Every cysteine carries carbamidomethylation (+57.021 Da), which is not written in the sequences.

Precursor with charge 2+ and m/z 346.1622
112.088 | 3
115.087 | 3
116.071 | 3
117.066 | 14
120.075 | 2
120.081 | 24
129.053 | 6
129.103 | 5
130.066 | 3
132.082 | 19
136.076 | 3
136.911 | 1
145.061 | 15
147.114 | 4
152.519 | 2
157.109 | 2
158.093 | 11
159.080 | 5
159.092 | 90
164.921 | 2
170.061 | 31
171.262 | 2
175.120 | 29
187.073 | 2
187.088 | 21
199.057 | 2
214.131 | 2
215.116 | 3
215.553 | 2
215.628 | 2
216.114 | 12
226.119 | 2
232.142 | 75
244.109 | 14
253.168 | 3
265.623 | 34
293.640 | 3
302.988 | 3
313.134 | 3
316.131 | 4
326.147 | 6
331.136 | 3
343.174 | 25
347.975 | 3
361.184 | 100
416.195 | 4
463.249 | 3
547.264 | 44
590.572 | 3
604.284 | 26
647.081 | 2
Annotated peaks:
175.120,y1 +R
232.142,y2 +G
361.184,y3 +E
547.264,y4 +W
604.284,y5 +G
145.061,b2 +SG
157.109,y1-H2O
158.093,y1-NH3
214.131,y2-H2O
215.116,y2-NH3
343.174,y3-H2O
265.623,y4-NH3 2+
293.640,y5-H2O 2+
313.134,b3-H2O
117.066,a2
187.073,internal EG
216.114,internal GW-CO
244.109,internal GW
316.131,internal WE
112.088,imm(R-NH3)
159.092,imm(W)
Assignment: SGWEGR
Est. probability: 0.99
Monoisotopic mass: 690.3085 Da
Matched intensity: 75%
Backbone bonds with an ion: 5 of 5
From protein: Vitamin K-dependent protein C (PROC, P04070)
Position in protein: 124-129
Order not shown by the fragments: none

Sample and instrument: The sample analysed here came from Homo sapiens. The protease here was trypsin. For these spectra the fragmentation method was HCD.